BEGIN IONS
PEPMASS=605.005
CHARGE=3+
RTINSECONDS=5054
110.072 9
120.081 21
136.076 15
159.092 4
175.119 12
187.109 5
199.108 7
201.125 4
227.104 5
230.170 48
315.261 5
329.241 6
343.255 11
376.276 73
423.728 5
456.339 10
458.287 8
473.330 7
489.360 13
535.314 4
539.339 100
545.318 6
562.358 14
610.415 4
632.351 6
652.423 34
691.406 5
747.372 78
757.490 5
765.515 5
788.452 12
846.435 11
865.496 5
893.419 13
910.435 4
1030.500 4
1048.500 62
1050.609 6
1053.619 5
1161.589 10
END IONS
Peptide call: (+229.16)-VESSDVSDLLYK(+229.16)
Posterior probability: 99%
Not ruled out: -
Calculated monoisotopic mass: 1811.9922 Da
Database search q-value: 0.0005
Protein: Proteasome subunit beta type-8 (Psmb8, P28063)
Taxon: Mus musculus
Observed mass: 1811.993 Da
Order not fixed by the main ion series: S7-D8
Annotation: 136.076 [immonium Y], 187.109 [internal VS], 230.170 [cleaved tag], 329.241 [b1], 376.276 [y1], 458.287 [b2], 539.339 [y2], 545.318 [b3], 632.351 [b4], 652.423 [y3], 747.372 [b5], 765.515 [y4], 846.435 [b6], 1030.500 [b8-H2O], 1048.500 [b8], 1161.589 [b9]

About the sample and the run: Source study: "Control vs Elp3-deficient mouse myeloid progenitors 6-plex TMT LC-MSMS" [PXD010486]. The sample under study is from Mus musculus. Sample conditions: material: bone marrow myeloid progenitor cells (Lineage- Sca1- Kit+); genotypes mixed: control (Elp3 floxed) and Elp3-deficient (Elp3 floxed vav-iCre), 3 each. Protein digestion was performed with trypsin. The mass spectrometer was Q Exactive.